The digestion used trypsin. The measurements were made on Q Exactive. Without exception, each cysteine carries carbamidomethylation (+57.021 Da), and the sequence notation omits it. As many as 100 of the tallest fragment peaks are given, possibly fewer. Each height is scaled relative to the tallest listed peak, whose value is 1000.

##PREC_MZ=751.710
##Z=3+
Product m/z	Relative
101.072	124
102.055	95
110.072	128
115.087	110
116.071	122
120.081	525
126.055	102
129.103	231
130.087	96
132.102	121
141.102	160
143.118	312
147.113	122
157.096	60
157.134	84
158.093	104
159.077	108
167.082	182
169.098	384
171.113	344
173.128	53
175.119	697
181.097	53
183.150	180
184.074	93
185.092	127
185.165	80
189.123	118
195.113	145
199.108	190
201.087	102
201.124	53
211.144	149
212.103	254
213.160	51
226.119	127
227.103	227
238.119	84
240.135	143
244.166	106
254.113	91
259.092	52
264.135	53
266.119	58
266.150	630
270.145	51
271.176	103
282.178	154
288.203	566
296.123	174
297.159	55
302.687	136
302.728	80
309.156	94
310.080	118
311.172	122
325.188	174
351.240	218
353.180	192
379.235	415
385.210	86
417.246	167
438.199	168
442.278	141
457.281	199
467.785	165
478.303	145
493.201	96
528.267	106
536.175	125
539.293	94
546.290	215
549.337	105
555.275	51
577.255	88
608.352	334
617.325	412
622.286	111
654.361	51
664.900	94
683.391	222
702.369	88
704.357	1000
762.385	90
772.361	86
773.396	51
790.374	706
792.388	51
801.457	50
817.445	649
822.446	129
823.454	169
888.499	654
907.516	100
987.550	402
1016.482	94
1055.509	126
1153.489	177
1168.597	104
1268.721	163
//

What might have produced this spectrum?
AAS(ph)PEPSPAPPAIVALSAEEIR (confident)

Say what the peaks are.
102.06 immonium E; 115.09 a2; 158.09 y1-NH3; 175.12 y1; 212.10 b3-H3PO4; 266.15 internal PAP; 271.18 y2-NH3; 288.20 y2; 309.16 b4-H3PO4; 310.08 b3; 353.18 internal PSPA; 379.24 internal PPAI; 417.25 y3; 438.20 b5-H3PO4; 478.30 internal PPAIV; 536.18 b5; 546.29 y4; 549.34 internal PPAIVA; 617.33 y5; 622.29 b7-H3PO4; 683.39 y13++; 704.36 y6; 790.37 b9-H3PO4; 817.45 y7; 987.55 y9; 1055.51 b12-H3PO4; 1153.49 b12; 1168.60 b13-H3PO4; 1268.72 y12

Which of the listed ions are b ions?
b3, b5 and b12.

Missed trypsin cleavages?
No missed cleavages.

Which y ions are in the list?
y1, y2, y3, y4, y5, y6, y7, y9, y12 and y13.